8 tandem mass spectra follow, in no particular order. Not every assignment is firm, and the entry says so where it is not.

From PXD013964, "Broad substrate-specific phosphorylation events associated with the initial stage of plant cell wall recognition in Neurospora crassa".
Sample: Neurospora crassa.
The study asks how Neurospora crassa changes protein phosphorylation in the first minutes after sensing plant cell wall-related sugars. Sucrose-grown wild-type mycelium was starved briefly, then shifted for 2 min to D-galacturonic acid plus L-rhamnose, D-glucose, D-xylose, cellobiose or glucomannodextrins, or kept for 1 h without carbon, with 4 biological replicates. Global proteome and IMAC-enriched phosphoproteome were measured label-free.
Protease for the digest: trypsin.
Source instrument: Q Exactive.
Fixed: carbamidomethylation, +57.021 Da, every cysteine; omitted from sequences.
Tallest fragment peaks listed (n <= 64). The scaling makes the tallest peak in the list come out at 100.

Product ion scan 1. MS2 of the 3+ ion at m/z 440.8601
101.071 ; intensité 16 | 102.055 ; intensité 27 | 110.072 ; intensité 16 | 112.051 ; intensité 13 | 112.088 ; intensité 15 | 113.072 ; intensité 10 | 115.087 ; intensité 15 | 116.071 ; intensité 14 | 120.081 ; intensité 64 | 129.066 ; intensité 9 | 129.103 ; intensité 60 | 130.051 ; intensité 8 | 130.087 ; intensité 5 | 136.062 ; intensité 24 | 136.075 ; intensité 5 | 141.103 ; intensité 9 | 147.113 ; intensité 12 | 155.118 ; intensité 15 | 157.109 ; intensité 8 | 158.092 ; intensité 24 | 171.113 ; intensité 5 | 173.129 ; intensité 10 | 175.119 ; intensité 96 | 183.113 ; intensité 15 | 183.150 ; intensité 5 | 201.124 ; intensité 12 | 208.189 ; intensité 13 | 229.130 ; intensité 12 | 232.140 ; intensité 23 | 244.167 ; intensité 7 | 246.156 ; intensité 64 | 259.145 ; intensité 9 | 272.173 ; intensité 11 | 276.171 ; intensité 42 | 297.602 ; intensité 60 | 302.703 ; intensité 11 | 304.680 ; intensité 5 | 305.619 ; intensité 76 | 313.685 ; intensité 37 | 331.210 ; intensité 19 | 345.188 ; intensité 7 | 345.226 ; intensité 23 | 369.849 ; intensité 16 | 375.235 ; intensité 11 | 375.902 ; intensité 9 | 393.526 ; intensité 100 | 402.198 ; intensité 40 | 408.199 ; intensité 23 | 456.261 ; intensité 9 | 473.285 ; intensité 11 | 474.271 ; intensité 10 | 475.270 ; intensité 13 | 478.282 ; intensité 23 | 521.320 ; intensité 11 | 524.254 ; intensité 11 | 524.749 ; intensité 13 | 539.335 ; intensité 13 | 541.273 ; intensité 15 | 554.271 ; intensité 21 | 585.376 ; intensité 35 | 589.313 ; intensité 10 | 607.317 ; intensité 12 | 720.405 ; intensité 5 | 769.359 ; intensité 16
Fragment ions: no ion series assigned
Call: unidentified

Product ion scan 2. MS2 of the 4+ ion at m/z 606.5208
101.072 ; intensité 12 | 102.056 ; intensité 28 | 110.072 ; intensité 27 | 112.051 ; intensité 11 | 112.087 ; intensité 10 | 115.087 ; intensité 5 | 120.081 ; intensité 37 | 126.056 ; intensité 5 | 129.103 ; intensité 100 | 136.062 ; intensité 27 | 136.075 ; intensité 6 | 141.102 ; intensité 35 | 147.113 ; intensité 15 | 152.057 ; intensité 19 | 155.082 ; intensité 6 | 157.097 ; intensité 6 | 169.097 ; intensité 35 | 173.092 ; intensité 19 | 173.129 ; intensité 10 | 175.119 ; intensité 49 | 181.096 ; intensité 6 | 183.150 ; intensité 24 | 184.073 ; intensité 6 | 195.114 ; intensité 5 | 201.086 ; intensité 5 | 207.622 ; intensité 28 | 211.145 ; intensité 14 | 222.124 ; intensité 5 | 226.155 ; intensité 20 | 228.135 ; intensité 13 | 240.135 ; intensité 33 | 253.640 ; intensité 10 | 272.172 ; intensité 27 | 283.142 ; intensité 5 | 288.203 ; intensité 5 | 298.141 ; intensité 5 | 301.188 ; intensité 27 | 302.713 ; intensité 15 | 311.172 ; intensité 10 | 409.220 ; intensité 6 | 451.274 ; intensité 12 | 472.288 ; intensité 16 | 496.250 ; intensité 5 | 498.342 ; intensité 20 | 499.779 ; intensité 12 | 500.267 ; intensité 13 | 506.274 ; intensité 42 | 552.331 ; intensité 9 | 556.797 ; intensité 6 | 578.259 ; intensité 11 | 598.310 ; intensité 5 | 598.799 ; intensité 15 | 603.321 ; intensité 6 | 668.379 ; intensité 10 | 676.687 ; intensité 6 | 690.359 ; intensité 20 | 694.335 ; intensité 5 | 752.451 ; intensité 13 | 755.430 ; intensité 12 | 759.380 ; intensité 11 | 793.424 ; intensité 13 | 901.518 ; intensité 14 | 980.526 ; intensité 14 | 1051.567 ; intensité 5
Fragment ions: no ion series assigned
Call: unknown

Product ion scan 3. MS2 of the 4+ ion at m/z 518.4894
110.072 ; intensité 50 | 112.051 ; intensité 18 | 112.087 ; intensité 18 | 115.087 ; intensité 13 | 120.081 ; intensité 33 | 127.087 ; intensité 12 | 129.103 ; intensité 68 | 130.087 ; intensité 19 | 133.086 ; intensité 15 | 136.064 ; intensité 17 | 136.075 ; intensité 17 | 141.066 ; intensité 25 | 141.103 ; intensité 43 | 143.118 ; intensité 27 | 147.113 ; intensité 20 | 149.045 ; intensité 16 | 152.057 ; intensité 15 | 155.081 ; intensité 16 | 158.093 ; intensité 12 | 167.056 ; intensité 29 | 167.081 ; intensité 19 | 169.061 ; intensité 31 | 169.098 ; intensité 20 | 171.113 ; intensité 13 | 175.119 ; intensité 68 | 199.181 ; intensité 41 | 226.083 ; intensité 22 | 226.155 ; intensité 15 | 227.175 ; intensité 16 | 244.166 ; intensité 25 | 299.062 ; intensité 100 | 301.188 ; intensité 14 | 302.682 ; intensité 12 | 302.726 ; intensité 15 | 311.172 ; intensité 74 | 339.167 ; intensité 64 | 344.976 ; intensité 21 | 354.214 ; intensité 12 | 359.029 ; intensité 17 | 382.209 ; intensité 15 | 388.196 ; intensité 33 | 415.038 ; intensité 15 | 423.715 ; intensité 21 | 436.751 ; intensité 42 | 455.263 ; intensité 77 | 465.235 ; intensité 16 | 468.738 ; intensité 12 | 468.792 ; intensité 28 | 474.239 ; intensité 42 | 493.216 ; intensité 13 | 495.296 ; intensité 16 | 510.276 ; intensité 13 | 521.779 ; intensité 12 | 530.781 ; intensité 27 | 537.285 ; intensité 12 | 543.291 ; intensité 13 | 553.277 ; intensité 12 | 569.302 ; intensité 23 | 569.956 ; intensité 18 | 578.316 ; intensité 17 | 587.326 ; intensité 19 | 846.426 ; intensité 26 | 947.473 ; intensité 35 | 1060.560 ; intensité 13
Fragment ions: no ion series assigned
Call: no confident match

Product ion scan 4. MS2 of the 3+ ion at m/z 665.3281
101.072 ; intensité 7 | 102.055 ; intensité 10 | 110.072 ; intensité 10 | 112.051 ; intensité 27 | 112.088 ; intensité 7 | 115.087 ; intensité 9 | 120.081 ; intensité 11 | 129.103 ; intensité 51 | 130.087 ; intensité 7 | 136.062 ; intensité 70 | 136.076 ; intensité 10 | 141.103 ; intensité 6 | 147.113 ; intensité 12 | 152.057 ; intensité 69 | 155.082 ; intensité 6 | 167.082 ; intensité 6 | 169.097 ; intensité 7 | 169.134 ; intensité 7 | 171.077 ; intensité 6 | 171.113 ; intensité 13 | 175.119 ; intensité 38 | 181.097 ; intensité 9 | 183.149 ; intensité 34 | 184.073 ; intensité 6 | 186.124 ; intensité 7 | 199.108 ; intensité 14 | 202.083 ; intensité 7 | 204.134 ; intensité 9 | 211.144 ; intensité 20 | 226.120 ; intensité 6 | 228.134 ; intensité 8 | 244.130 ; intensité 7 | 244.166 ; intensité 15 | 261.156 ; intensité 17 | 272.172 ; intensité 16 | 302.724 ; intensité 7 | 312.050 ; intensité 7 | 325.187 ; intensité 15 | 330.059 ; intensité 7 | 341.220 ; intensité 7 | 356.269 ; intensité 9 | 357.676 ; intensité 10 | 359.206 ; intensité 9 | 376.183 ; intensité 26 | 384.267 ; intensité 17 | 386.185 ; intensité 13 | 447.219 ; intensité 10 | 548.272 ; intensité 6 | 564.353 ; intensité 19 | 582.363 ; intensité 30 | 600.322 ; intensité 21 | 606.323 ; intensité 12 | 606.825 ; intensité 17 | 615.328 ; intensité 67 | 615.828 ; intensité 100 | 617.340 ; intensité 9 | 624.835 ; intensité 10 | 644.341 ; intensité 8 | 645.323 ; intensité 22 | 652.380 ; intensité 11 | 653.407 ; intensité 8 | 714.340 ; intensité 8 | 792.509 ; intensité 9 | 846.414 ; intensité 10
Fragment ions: no ion series assigned
Call: no confident match

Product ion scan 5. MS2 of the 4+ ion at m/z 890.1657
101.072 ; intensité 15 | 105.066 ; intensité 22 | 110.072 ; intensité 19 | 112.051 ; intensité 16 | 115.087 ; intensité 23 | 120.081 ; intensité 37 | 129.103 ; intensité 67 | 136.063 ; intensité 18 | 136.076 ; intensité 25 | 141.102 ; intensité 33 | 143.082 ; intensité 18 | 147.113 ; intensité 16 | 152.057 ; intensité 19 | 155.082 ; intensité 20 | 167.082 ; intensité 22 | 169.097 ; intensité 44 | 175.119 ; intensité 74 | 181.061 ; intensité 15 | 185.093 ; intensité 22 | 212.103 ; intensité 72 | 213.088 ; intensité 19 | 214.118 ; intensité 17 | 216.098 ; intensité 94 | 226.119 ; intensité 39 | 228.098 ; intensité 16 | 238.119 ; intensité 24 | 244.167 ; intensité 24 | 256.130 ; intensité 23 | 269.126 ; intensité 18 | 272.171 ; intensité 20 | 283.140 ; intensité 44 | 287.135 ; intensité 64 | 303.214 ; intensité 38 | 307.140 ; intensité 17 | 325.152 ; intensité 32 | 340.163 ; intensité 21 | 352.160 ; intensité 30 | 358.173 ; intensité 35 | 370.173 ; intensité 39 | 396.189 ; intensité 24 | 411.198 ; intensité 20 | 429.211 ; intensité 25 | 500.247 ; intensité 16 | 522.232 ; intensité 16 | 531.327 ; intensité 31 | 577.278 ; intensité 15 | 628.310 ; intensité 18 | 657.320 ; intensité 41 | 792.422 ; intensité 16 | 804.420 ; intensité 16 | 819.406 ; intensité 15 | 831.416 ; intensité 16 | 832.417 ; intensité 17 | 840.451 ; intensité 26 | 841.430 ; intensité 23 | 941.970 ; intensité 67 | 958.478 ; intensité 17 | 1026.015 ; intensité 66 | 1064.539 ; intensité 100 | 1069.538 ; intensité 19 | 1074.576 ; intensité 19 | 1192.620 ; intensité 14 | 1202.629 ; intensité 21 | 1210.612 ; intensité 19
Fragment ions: no ion series assigned
Call: unassigned

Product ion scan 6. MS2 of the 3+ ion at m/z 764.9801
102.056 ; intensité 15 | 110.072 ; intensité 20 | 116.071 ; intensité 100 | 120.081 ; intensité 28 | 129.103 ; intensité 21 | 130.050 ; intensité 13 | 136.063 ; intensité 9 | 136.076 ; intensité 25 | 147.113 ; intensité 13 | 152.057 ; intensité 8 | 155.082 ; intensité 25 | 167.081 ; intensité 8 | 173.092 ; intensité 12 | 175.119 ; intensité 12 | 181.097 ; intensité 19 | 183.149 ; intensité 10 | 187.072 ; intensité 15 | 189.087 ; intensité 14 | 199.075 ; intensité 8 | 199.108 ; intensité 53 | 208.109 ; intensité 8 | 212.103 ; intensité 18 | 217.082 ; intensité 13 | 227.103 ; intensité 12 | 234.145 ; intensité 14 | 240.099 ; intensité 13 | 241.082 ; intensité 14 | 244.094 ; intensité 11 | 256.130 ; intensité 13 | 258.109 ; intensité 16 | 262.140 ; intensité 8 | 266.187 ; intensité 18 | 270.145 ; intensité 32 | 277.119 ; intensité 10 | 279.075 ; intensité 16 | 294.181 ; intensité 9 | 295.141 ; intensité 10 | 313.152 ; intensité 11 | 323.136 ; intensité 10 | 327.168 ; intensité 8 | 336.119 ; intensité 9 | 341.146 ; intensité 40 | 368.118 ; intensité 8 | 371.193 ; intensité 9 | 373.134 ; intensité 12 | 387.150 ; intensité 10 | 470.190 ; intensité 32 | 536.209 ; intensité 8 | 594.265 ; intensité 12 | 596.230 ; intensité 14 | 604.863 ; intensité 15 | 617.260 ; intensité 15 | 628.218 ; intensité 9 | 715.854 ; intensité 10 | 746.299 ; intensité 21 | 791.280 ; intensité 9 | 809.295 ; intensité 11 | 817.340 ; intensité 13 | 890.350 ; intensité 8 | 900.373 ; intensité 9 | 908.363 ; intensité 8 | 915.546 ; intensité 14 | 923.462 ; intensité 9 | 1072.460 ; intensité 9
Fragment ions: no ion series assigned
Call: no peptide assigned

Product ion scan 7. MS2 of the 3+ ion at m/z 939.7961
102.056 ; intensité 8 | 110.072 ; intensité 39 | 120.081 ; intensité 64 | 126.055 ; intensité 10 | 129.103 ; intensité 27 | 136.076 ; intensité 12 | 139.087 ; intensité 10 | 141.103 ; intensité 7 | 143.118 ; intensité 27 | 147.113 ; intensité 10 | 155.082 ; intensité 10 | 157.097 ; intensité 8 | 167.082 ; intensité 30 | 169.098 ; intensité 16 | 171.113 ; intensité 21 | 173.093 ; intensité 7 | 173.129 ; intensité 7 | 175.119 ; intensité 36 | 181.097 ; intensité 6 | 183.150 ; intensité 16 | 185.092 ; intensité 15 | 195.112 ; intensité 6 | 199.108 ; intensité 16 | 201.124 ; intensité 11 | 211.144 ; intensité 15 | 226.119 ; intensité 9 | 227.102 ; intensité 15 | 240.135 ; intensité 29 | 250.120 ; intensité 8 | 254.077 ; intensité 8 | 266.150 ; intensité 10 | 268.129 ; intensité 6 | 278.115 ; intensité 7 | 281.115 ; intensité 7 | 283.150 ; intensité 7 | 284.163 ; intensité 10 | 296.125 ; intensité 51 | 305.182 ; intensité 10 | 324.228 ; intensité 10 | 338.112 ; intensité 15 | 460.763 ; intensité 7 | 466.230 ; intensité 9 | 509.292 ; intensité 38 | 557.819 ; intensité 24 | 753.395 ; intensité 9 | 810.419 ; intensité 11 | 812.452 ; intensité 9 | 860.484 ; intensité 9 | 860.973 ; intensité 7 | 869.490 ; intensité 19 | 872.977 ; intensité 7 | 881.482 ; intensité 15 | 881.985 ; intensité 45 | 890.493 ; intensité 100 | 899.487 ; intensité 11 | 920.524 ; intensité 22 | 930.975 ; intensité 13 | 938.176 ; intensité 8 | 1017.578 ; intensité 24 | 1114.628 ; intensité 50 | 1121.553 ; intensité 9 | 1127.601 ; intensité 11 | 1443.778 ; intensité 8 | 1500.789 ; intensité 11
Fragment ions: no ion series assigned
Call: unassigned

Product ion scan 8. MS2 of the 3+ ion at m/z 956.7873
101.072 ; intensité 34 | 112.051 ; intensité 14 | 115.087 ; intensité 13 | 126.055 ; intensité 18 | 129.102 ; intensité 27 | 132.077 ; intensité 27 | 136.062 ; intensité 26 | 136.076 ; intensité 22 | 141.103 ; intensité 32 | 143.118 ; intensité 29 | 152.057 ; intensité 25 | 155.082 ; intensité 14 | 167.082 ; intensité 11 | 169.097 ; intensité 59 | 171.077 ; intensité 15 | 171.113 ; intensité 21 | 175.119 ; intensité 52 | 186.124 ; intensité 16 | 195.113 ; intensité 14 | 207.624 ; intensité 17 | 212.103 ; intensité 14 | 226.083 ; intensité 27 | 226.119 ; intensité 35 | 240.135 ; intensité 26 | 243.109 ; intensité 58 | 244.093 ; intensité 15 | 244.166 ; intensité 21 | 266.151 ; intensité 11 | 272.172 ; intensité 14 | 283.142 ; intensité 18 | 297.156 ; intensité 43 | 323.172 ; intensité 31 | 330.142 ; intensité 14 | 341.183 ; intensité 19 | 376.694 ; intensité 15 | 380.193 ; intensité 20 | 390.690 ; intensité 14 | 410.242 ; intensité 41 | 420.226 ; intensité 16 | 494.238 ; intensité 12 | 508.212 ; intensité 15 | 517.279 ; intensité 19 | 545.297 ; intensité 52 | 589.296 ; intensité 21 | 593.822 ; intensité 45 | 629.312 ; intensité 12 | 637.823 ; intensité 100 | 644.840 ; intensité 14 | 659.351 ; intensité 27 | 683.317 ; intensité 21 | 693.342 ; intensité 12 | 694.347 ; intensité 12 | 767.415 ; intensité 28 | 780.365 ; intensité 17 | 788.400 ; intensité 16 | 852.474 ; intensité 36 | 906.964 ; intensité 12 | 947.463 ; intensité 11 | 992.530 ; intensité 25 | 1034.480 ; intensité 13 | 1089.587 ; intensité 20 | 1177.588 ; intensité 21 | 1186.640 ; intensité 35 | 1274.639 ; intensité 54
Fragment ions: no ion series assigned
Call: unassigned